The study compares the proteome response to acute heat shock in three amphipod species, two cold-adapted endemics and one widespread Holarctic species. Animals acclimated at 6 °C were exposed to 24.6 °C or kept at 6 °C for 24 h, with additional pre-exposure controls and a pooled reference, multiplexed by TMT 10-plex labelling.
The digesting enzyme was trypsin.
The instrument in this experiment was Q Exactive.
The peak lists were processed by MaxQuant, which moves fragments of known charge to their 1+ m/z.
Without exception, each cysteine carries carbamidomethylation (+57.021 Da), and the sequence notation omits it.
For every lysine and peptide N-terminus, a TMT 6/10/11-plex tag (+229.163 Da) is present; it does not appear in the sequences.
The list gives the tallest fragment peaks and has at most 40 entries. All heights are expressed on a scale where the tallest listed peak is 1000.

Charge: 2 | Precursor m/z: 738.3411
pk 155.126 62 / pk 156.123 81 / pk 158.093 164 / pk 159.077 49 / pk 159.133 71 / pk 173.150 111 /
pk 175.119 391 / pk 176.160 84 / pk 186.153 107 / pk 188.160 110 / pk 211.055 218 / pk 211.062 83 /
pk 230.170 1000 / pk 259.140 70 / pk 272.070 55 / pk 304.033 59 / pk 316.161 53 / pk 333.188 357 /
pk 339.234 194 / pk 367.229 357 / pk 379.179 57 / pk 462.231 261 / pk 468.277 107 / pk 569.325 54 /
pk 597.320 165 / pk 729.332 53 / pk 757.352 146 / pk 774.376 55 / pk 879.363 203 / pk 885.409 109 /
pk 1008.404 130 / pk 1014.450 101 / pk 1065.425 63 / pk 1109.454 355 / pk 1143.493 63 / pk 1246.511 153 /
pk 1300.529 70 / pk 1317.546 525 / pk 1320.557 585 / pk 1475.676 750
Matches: {"HTECQEEGTR": 0.99}
Molecular formula: C55[13C]4H95N18[15N]O23S; Monoisotopic mass: 1474.6673 Da; Error: +0.2 ppm; Observed mass: 1474.668 Da; Residues whose order the peaks leave open: G8-T9
Ion assignments:
pk 155.126 62 <?> / pk 156.123 81 <?> / pk 158.093 164 <y1-NH3> / pk 159.077 49 <int. GT> / pk 159.133 71 <?> / pk 173.150 111 <?> /
pk 175.119 391 <y1> / pk 176.160 84 <?> / pk 186.153 107 <?> / pk 188.160 110 <?> / pk 211.055 218 <?> / pk 211.062 83 <?> /
pk 230.170 1000 <tag ion> / pk 259.140 70 <y2-NH3> / pk 272.070 55 <?> / pk 304.033 59 <?> / pk 316.161 53 <y3-NH3> / pk 333.188 357 <y3> /
pk 339.234 194 <a1> / pk 367.229 357 <b1> / pk 379.179 57 <?> / pk 462.231 261 <y4> / pk 468.277 107 <b2> / pk 569.325 54 <a3> /
pk 597.320 165 <b3> / pk 729.332 53 <parent-H2O++> / pk 757.352 146 <b4> / pk 774.376 55 <?> / pk 879.363 203 <y7> / pk 885.409 109 <b5> /
pk 1008.404 130 <y8> / pk 1014.450 101 <b6> / pk 1065.425 63 <?> / pk 1109.454 355 <y9> / pk 1143.493 63 <b7> / pk 1246.511 153 <?> /
pk 1300.529 70 <?> / pk 1317.546 525 <?> / pk 1320.557 585 <?> / pk 1475.676 750 <parent>